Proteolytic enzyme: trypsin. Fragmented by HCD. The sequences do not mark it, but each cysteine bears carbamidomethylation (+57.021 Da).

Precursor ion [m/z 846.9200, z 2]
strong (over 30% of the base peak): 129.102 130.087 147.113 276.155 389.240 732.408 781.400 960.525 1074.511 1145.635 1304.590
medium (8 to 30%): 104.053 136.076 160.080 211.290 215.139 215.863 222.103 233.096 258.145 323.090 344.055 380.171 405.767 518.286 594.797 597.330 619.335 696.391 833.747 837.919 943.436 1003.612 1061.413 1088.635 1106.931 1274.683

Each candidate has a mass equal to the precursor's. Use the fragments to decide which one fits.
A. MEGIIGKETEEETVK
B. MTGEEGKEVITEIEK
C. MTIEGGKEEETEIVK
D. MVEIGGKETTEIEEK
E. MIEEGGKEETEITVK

Candidate B, MTGEEGKEVITEIEK. The b and y ions that match come to 2 for A, 13 for B, 3 for C, 4 for D and 2 for E.

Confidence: 99%
Labelled peaks:
imm. M: 104.053
y1-H2O: 129.102
y1-NH3: 130.087
y1: 147.113
int. IT: 215.139
b2: 233.096
y2-H2O: 258.145
y2: 276.155
y3: 389.240
y4: 518.286
y5: 619.335
y6: 732.408
y14^2: 781.400
parent-H2O^2: 837.919
y8: 960.525
b10: 1074.511
y10: 1145.635
y11: 1274.683
b12: 1304.590